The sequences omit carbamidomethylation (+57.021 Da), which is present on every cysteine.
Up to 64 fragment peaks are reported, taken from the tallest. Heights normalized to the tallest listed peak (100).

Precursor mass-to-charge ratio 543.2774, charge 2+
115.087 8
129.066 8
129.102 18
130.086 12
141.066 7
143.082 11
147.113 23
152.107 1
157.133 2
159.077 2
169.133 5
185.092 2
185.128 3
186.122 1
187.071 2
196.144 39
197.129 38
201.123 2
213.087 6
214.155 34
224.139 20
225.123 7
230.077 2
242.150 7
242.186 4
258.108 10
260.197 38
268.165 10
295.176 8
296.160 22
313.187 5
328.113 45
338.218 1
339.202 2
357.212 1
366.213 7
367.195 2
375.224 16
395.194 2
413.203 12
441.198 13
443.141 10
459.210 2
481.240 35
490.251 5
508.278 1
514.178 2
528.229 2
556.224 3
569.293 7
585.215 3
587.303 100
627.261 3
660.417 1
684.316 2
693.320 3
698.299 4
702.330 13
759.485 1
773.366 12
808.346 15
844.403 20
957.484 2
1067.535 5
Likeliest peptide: QLAADPDDLK (confidence 99%)
Modified residues: none | Monoisotopic mass: 1084.5401 Da | Matched intensity: 78% | Bond coverage: 9 of 9 | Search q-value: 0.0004 | Protein match: Mediator of DNA damage checkpoint protein 1 (LOC118266838, A0A9R0E560) | Residues: 358-367 | Taxon: Spodoptera frugiperda | Observed mass: 1084.540 Da | Residues whose order the peaks leave open: none
Assignments:
115.087 8 internal AA-28
129.066 8 n/a
129.102 18 y1-18
130.086 12 y1-17
141.066 7 n/a
143.082 11 internal AA
147.113 23 y1
152.107 1 n/a
157.133 2 internal LA-28
159.077 2 internal AD-28
169.133 5 n/a
185.092 2 internal DP-28
185.128 3 internal LA
186.122 1 n/a
187.071 2 internal AD
196.144 39 n/a
197.129 38 n/a
201.123 2 n/a
213.087 6 internal DP
214.155 34 a2
224.139 20 b2-18
225.123 7 b2-17
230.077 2 n/a
242.150 7 b2
242.186 4 y2-18
258.108 10 internal AAD
260.197 38 y2
268.165 10 n/a
295.176 8 b3-18
296.160 22 b3-17
313.187 5 b3
328.113 45 internal DPD
338.218 1 n/a
339.202 2 n/a
357.212 1 y3-18
366.213 7 b4-18
367.195 2 b4-17
375.224 16 y3
395.194 2 n/a
413.203 12 n/a
441.198 13 internal PDDL
443.141 10 internal DPDD
459.210 2 n/a
481.240 35 b5-18
490.251 5 y4
508.278 1 n/a
514.178 2 n/a
528.229 2 n/a
556.224 3 n/a
569.293 7 y5-18
585.215 3 n/a
587.303 100 y5
627.261 3 n/a
660.417 1 n/a
684.316 2 y6-18
693.320 3 b7-18
698.299 4 n/a
702.330 13 y6
759.485 1 n/a
773.366 12 y7
808.346 15 b8-18
844.403 20 y8
957.484 2 y9
1067.535 5 n/a

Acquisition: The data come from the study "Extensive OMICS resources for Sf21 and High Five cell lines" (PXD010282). The study's record names Spodoptera frugiperda and Trichoplusia ni. The sample: strain: Sf21; material: cells; extract: tryptic peptides, high pH reversed-phase prefractionated; method: MaxQuant Andromeda peak list, HCD FTMS. The protease used was trypsin. These are deconvoluted peaks, so an ion of higher charge, the precursor included, can appear at its 1+ m/z.